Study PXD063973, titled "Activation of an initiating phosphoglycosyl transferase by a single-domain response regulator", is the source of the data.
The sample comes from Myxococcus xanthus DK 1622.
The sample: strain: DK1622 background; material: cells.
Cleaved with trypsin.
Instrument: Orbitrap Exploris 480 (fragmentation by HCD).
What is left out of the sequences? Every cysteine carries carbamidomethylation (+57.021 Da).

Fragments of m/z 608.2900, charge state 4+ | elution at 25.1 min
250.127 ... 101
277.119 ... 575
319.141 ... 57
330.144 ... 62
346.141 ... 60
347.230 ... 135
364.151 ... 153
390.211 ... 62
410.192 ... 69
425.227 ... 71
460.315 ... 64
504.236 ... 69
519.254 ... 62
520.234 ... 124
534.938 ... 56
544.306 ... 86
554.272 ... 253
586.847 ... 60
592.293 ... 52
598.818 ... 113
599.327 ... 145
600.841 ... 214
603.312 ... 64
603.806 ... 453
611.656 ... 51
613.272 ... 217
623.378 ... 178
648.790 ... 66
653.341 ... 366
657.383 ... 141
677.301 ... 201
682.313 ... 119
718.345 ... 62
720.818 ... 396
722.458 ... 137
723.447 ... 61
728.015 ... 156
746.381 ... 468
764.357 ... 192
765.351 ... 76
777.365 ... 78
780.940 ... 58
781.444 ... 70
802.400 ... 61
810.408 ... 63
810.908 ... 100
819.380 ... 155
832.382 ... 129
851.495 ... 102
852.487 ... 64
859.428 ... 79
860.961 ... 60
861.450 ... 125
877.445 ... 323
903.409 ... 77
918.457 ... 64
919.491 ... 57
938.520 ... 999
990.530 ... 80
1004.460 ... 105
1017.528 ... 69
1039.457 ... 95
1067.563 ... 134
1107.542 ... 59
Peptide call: TFTREELLSGAWGYHYEGSAR, 0.99
Mods: none; Elemental formula: C109H156N30O34; Mass error: -3.8 ppm; Bond coverage: 12 of 20; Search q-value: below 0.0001; Protein match: DNA-binding response regulator (MXAN_1349, Q1DCL7); Measured neutral mass: 2429.131 Da
Fragment matches: y_4 390.211 | y_5 519.254 | y_6 682.313 | y_7 819.380 | y_7²⁺ 410.192 | y_9 1039.457 | y_9²⁺ 520.234 | y_10²⁺ 613.272 | y_11²⁺ 648.790 | y_12²⁺ 677.301 | y_13²⁺ 720.818 | y_14²⁺ 777.365 | y_19³⁺ 728.015 | b_6 764.357 | b_7 877.445 | b_8 990.530 | b_11²⁺ 603.312 | b_7-H2O 859.428
Probably co-isolated: FESEVYILSK (2+, m/z 607.82): b_2 277.119 | y_3 347.230 | b_3 364.151 | y_4 460.315 | y_5 623.378 | y_8 938.520 | y_9 1067.563